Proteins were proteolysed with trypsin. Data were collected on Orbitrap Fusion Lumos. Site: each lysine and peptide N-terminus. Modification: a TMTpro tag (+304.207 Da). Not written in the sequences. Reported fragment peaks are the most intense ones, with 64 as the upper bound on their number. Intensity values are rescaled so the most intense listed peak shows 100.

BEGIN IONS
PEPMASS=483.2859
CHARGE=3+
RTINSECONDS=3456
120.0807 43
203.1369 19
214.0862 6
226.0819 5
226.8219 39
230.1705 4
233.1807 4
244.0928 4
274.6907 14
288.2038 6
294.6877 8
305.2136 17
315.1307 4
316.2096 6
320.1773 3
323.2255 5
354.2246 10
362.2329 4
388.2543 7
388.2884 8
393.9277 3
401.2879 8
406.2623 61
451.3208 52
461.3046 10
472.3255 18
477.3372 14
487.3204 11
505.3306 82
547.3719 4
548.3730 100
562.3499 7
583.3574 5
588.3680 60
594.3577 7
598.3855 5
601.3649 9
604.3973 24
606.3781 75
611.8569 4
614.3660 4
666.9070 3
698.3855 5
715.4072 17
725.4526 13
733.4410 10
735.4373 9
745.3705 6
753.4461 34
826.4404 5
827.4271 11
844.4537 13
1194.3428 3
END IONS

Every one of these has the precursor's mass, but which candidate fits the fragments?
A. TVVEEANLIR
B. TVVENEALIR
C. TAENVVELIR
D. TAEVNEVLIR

B fits best. Matched b and y ion counts: 8 for A, 10 for B, 3 for C and 3 for D.

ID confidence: confident, 99%
Fragment matches: 505.3306 = b2 | 406.2623 = b1 | 604.3973 = b3 | 472.3255 = y4 | 715.4072 = y6 | 305.2136 = whole tag | 477.3372 = a2 | 844.4537 = y7 | 827.4271 = y7-NH3 | 487.3204 = b2-H2O | 733.4410 = b4 | 601.3649 = y5 | 401.2879 = y3 | 288.2038 = y2 | 826.4404 = y7-H2O | 583.3574 = y5-H2O | 698.3855 = y6-NH3 | 315.1307 = internal-NEA